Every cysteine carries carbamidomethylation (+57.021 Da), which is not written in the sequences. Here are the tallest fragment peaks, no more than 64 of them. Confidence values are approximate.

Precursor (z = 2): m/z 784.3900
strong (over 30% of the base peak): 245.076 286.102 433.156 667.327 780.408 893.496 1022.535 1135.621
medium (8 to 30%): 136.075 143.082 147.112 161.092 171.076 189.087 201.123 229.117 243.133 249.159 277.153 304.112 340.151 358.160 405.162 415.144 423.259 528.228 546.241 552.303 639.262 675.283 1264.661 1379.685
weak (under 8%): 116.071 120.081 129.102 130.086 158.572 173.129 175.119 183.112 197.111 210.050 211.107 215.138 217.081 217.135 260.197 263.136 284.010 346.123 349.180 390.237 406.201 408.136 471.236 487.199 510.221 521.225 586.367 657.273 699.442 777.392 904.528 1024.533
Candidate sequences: {"STDELEIIDEYIK": "99%"}
Mods: none
Molecular formula: C69H110N14O27
Monoisotopic mass: 1566.7665 Da
Mass error: -0.7 ppm
Taxon: Homo sapiens
Order not fixed by the main ion series: S1-T2
Peak labels: y_1-H2O 129.102, y_1-NH3 130.086, imm. Y 136.075, y_1 147.112, a_2 161.092, b_2-H2O 171.076, b_2 189.087, ID-CO internal 201.123, EL-CO internal 215.138, TD internal 217.081, ID internal 229.117, EL internal 243.133, DE internal 245.076, YI-CO internal 249.159, y_2 260.197, YI internal 277.153, b_3-H2O 286.102, b_3 304.112, DEL-H2O internal 340.151, TDE internal 346.123, DEL internal 358.160, a_4 405.162, b_4-H2O 415.144, y_3 423.259, b_4 433.156, DELE internal 487.199, IDEY internal 521.225, b_5-H2O 528.228, b_5 546.241, y_4 552.303, b_6-H2O 657.273, y_5 667.327, b_6 675.283, y_6 780.408, y_7 893.496, y_8 1022.535, y_9 1135.621, y_10 1264.661, y_11 1379.685

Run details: The sample material stems from Homo sapiens. Proteolytic enzyme: trypsin. Fragmentation | HCD.